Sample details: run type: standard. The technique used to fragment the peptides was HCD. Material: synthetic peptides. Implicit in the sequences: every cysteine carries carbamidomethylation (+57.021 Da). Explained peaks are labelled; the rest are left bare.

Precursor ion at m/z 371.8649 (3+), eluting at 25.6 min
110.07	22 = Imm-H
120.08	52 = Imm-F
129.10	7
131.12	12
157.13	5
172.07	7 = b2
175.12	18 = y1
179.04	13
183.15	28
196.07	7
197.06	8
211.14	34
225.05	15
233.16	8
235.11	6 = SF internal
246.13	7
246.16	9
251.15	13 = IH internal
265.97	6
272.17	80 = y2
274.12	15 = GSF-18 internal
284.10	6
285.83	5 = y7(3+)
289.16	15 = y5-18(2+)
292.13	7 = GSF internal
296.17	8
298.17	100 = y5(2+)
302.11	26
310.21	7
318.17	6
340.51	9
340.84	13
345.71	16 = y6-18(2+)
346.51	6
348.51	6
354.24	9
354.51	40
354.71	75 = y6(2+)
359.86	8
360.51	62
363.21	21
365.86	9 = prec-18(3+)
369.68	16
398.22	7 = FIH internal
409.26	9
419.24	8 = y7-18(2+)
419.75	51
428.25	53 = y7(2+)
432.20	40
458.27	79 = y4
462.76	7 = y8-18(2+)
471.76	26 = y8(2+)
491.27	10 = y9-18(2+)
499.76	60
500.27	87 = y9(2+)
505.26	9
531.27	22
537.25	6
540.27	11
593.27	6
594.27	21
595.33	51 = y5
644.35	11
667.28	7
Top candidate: NGSFIHSVPR
Confidence: confident, 99%
PTMs: none | Calculated monoisotopic mass: 1112.5727 Da | Cleavages seen: 8 of 9